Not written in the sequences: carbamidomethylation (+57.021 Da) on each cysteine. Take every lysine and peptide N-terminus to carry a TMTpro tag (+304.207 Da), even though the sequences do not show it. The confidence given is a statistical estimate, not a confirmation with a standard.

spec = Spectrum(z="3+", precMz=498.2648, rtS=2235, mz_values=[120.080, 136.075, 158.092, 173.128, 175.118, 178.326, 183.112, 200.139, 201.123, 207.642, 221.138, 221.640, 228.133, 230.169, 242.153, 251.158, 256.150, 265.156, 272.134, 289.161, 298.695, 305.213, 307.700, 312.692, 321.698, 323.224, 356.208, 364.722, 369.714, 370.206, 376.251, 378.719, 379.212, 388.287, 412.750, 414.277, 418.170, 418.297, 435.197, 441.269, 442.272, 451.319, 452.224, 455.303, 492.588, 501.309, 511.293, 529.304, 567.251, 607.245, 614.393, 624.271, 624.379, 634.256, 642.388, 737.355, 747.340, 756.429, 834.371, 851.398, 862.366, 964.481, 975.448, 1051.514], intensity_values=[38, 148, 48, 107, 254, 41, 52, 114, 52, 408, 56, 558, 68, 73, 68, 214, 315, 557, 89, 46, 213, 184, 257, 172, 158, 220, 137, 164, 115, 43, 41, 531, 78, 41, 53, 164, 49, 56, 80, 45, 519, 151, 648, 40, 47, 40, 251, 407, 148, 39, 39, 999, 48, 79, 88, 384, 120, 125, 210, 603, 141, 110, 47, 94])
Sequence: HSLNIGDYNR
Estimated probability: 0.99
Modifications: only the fixed ones
Elemental formula: C58[13C]7H102N18[15N]2O20
Calculated mass: 1491.7755 Da
Error: -1.9 ppm
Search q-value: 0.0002
Organism: Homo sapiens
Neutral mass: 1491.773 Da
Residues the ladder does not order: none
Labelled peaks: 624.271 (y5) | 452.224 (y3) | 851.398 (y7) | 221.640 (b1++) | 265.156 (b2++) | 378.719 (b4++) | 442.272 (b1) | 529.304 (b2) | 737.355 (y6) | 256.150 (b2-H2O++) | 175.118 (y1) | 511.293 (b2-H2O) | 834.371 (y7-NH3) | 305.213 (intact tag) | 312.692 (b3-H2O++) | 414.277 (a1) | 321.698 (b3++) | 136.075 (immonium Y) | 567.251 (y4) | 756.429 (b4) | 369.714 (b4-H2O++) | 200.139 (internal LN-CO) | 964.481 (y8) | 173.128 (internal SL-CO) | 1051.514 (y9) | 272.134 (y2-NH3) | 642.388 (b3) | 435.197 (y3-NH3) | 228.133 (internal LN) | 201.123 (internal SL) | 183.112 (internal SL-H2O) | 158.092 (y1-NH3) | 624.379 (b3-H2O) | 492.588 (precursor-NH3+++) | 289.161 (y2) | 370.206 (b4-NH3++) | 501.309 (a2) | 614.393 (a3) | 607.245 (y5-NH3)

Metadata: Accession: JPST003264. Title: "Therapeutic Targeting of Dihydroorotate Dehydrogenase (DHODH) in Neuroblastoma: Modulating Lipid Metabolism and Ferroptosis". The sample material stems from Homo sapiens. Recorded for this sample: strain: SK-N-BE(2)C; material: cells; medium: DMEM with 10% fetal bovine serum; mixed conditions: Regorafenib vs DMSO vehicle, DHODH shRNA knockdown vs LacZ control; fraction: fraction 7. For digestion, trypsin was used. Instrument used: Orbitrap Fusion Lumos. Fragmentation used: HCD.